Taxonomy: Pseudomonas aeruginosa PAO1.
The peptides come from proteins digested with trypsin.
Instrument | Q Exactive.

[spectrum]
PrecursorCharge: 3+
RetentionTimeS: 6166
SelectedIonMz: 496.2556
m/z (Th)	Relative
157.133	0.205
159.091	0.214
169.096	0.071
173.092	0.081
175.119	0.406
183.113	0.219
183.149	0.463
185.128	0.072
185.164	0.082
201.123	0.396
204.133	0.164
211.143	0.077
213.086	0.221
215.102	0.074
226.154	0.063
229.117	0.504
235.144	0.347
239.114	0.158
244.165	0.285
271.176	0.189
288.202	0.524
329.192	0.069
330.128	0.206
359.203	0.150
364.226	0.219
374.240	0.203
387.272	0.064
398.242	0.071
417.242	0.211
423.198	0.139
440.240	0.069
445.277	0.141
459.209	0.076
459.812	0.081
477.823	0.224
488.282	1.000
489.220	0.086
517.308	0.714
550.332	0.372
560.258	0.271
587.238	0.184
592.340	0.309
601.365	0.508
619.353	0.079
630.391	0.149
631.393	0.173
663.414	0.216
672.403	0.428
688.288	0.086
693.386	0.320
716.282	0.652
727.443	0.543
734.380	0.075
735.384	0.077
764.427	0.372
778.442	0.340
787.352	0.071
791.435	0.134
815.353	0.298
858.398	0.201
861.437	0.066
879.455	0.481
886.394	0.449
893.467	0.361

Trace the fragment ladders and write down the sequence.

Given a precursor m/z of 496.2556 and a charge of 3+, the neutral mass equals 1485.745 Da.

y ions read from the C-terminal end; the starting point is water plus a proton (19.018):
y1 175.119: +156.101 = R
y2 288.202: +113.083 = L/I
y3 417.242: +129.040 = E
y4 488.282: +71.040 = A
y5 601.365: +113.083 = L/I
y6 672.403: +71.038 = A
Spacing between the final y ion and MH+: 814.35 = an open gap

b ions, from the N-terminus, starting at a proton (1.007):
b ion 587.238: +586.231 = an open gap
b ion 716.282: +129.044 = E
b ion 815.353: +99.071 = V
b ion 886.394: +71.041 = A

Together the steps give [586.231]EVALAELR, with each open stretch written as its mass. Each L may be isoleucine.

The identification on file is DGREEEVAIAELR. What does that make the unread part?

- DGREE: calculated 586.235, observed 586.231
Total: 1485.742 Da calculated, 1485.745 Da from the precursor.

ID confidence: 99%
Peaks accounted for: {"175.119": "y1", "271.176": "y2-NH3", "288.202": "y2", "417.242": "y3", "488.282": "y4", "587.238": "b5", "601.365": "y5", "672.403": "y6", "688.288": "a6", "716.282": "b6", "787.352": "a7", "815.353": "b7", "858.398": "a8", "886.394": "b8"}